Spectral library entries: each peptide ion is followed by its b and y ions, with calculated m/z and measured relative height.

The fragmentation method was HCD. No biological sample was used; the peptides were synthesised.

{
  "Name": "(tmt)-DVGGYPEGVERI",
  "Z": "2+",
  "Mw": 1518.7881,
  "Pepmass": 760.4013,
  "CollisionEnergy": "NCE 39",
  "msms": [[132.102, 3, "y(1)"], [288.203, 26, "y(2)"], [345.197, 100, "b(1)"], [400.219, 5, "y(7)++"], [417.246, 2, "y(3)"], [444.266, 22, "b(2)"], [501.287, 15, "b(3)"], [558.308, 47, "b(4)"], [573.336, 36, "y(5)"], [694.854, 11, "b(11)++"], [702.378, 2, "y(6)"], [721.372, 90, "b(5)"], [799.431, 17, "y(7)"], [818.425, 3, "b(6)"], [947.467, 17, "b(7)"], [962.494, 3, "y(8)"], [1004.489, 21, "b(8)"], [1019.516, 6, "y(9)"], [1076.537, 19, "y(10)"], [1103.557, 6, "b(9)"], [1175.605, 37, "y(11)"], [1232.600, 6, "b(10)"]]
}

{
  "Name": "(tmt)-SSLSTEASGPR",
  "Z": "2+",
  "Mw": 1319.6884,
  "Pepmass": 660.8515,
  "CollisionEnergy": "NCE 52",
  "msms": [[175.119, 50, "y(1)"], [272.172, 28, "y(2)"], [317.202, 64, "b(1)"], [329.193, 28, "y(3)"], [404.234, 100, "b(2)"], [416.225, 17, "y(4)"], [487.262, 43, "y(5)"], [517.318, 51, "b(3)"], [604.350, 51, "b(4)"], [616.305, 7, "y(6)"], [705.398, 24, "b(5)"], [717.353, 6, "y(7)"], [804.385, 7, "y(8)"], [834.441, 19, "b(6)"], [905.478, 3, "b(7)"], [917.469, 1, "y(9)"], [1004.501, 3, "y(10)"]]
}

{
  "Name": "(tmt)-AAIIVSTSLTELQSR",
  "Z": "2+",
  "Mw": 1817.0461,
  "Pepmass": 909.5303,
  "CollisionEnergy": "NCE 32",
  "msms": [[175.119, 15, "y(1)"], [262.151, 5, "y(2)"], [301.207, 49, "b(1)"], [372.244, 76, "b(2)"], [390.210, 5, "y(3)"], [485.328, 100, "b(3)"], [503.294, 24, "y(4)"], [598.413, 74, "b(4)"], [632.336, 5, "y(5)"], [697.481, 42, "b(5)"], [733.384, 7, "y(6)"], [784.513, 13, "b(6)"], [846.468, 6, "y(7)"], [885.561, 7, "b(7)"], [933.500, 10, "y(8)"], [972.593, 4, "b(8)"], [1034.548, 10, "y(9)"], [1085.677, 2, "b(9)"], [1121.580, 30, "y(10)"], [1186.724, 3, "b(10)"], [1220.648, 29, "y(11)"], [1315.767, 3, "b(11)"], [1333.732, 23, "y(12)"], [1428.851, 1, "b(12)"], [1446.816, 8, "y(13)"], [1517.853, 6, "y(14)"], [1643.942, 1, "b(14)"]]
}